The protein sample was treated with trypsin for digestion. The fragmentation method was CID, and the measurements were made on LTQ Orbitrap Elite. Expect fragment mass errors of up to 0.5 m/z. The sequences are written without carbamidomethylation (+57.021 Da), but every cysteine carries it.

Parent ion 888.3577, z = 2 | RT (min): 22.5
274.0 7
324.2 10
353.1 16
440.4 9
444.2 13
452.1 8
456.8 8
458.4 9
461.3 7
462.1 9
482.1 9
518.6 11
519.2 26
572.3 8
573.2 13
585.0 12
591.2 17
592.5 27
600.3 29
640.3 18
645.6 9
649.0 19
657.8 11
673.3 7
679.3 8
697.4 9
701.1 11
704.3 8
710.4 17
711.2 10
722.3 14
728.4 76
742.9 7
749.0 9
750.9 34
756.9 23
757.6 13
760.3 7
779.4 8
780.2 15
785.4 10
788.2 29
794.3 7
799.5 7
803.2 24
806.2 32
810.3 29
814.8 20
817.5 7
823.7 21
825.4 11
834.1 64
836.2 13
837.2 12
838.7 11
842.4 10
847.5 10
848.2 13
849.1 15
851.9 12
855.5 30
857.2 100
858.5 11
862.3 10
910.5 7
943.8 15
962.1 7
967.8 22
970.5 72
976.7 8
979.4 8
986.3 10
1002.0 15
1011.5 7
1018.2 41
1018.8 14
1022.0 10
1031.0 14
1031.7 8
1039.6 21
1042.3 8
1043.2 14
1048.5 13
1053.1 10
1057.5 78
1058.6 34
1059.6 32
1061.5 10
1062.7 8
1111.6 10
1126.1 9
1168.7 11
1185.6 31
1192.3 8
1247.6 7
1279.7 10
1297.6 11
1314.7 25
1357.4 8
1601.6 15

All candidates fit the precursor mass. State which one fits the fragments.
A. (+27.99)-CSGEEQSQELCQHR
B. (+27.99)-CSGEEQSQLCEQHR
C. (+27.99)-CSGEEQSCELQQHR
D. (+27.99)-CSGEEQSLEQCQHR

Result: D, (+27.99)-CSGEEQSLEQCQHR. b and y ion matches: 15 for A, 14 for B, 14 for C and 17 for D.

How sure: 0.90
Identified fragments:
y3+: 440.4
b4-H2O+: 444.2
b4+: 462.1
b5-H2O+: 573.2
b5+: 591.2
y4+: 600.3
y10++: 657.8
b6-H2O+: 701.1
y11++: 722.3
y5+: 728.4
y12++: 750.9
b7-H2O+: 788.2
y13++: 794.3
b7+: 806.2
y6+: 857.2
y7+: 970.5
b9+: 1048.5
y8+: 1057.5
y8+ isotope: 1058.6
y9+: 1185.6
y10-NH3+: 1297.6
y10+: 1314.7
b13+: 1601.6